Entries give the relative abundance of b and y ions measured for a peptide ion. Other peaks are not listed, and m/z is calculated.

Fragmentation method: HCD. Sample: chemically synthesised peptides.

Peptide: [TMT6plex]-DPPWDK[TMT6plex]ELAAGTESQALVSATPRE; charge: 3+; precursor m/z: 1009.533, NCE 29
345.197 (999) b1
401.214 (77) y3
502.262 (38) y4
660.331 (154) y6
663.858 (154) b7(2+)
720.400 (154) b8(2+)
755.919 (230) b9(2+)
759.400 (115) y7
791.438 (192) b10(2+)
819.948 (77) b11(2+)
840.409 (192) b5
870.472 (77) b12(2+)
872.484 (77) y8
934.993 (77) b13(2+)
943.521 (77) y9
978.509 (154) b14(2+)
1042.539 (77) b15(2+)
1071.579 (38) y10
1078.057 (115) b16(2+)
1094.095 (269) y19(2+)
1134.599 (77) b17(2+)
1158.611 (115) y11
1184.133 (38) b18(2+)
1341.700 (384) y23(2+)
1388.702 (38) y13
1445.723 (77) y14

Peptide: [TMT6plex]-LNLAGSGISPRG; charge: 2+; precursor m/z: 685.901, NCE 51
232.140 (60) y2
329.193 (300) y3
343.254 (849) b1
416.225 (100) y4
457.297 (999) b2
529.309 (40) y5
570.381 (490) b3
586.331 (60) y6
641.418 (200) b4
673.363 (30) y7
698.440 (180) b5
730.384 (40) y8
785.472 (140) b6
801.421 (40) y9
842.493 (120) b7
914.505 (30) y10
1028.548 (20) y11

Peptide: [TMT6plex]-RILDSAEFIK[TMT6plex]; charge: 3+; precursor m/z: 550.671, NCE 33
193.639 (20) b1(2+)
245.184 (30) y2(2+)
250.181 (10) b2(2+)
306.723 (20) b3(2+)
318.718 (30) y3(2+)
364.237 (999) b4(2+)
376.276 (629) y1
386.271 (10) b1
407.753 (110) b5(2+)
443.271 (130) b6(2+)
489.360 (440) y2
507.793 (629) b7(2+)
581.327 (340) b8(2+)
636.428 (330) y3
637.869 (80) b9(2+)
727.466 (30) b4
765.471 (90) y4
814.498 (20) b5
836.508 (30) y5
885.536 (30) b6
923.540 (200) y6
1014.578 (90) b7
1038.567 (10) y7
1161.646 (40) b8
1274.731 (10) b9

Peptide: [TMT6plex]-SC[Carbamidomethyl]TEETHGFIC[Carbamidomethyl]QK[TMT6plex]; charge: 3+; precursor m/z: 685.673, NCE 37
317.202 (50) b1
332.686 (40) y3(2+)
376.276 (380) y1
477.233 (70) b2
504.334 (310) y2
537.740 (390) b7(2+)
559.803 (150) y7(2+)
566.251 (999) b8(2+)
578.281 (120) b3
610.326 (40) y8(2+)
639.785 (260) b9(2+)
664.365 (919) y3
696.327 (60) b10(2+)
707.323 (340) b4
776.342 (20) b11(2+)
777.449 (490) y4
836.366 (659) b5
840.371 (20) b12(2+)
924.517 (250) y5
937.413 (749) b6
981.539 (599) y6
1074.472 (40) b7
1118.598 (50) y7
1131.494 (30) b8
1219.646 (20) y8
1278.562 (20) b9

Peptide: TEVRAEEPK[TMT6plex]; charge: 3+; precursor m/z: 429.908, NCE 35
231.098 (210) b2
237.168 (450) y2(2+)
243.637 (10) b4(2+)
343.677 (20) b6(2+)
376.276 (719) y1
473.328 (999) y2
479.780 (80) y6(2+)
486.267 (50) b4
529.314 (779) y7(2+)
557.304 (230) b5
593.835 (280) y8(2+)
602.371 (50) y3
686.347 (300) b6
731.414 (30) y4
802.451 (70) y5
815.389 (120) b7

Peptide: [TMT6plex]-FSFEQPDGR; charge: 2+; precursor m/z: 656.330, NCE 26
175.119 (40) y1
232.140 (999) y2
377.239 (90) b1
444.220 (50) y4
464.271 (50) b2
572.279 (120) y5
611.339 (50) b3
701.321 (20) y6
740.382 (200) b4
848.390 (30) y7
868.440 (200) b5
935.422 (90) y8
1080.520 (589) b7
1137.541 (30) b8

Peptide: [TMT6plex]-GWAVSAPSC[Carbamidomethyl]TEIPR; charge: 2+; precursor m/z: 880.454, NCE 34
175.119 (200) y1
272.172 (490) y2
287.192 (549) b1
385.256 (460) y3
473.271 (629) b2
514.298 (50) y4
544.308 (999) b3
643.377 (829) b4
730.409 (589) b5
775.377 (50) y6
801.446 (869) b6
862.409 (90) y7
959.461 (589) y8
985.530 (90) b8
1030.499 (250) y9
1117.531 (619) y10
1145.561 (40) b9
1216.599 (260) y11
1287.636 (280) y12
1375.651 (110) b11
1473.715 (60) y13

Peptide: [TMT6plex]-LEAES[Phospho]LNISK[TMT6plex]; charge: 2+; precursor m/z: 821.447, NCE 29
343.254 (809) b1
376.276 (999) y1
463.308 (799) y2
472.297 (969) b2
543.334 (410) b3
576.392 (340) y3
672.377 (569) b4
690.435 (360) y4
970.517 (120) y6
1170.597 (100) y8
1179.586 (100) b8

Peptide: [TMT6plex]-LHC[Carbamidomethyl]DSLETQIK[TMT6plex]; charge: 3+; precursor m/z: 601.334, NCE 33
240.660 (30) b2(2+)
245.184 (10) y2(2+)
309.213 (10) y3(2+)
320.676 (50) b3(2+)
343.254 (90) b1
359.737 (20) y4(2+)
376.276 (999) y1
378.189 (539) b4(2+)
421.705 (979) b5(2+)
478.247 (150) b6(2+)
480.313 (260) b2
489.360 (819) y2
542.768 (320) b7(2+)
593.292 (120) b8(2+)
617.418 (290) y3
640.344 (40) b3
718.466 (380) y4
755.371 (110) b4
842.403 (140) b5
847.509 (150) y5
955.487 (80) b6
960.593 (10) y6
1084.529 (60) b7

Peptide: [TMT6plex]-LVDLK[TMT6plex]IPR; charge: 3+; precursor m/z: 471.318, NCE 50
175.119 (509) y1
272.172 (490) y2
343.254 (500) b1
385.256 (90) y3
428.303 (50) y5(2+)
442.323 (230) b2
514.349 (60) b5(2+)
557.350 (999) b3
670.434 (120) b4
742.514 (10) y4
855.598 (20) y5
970.625 (10) y6
1069.693 (10) y7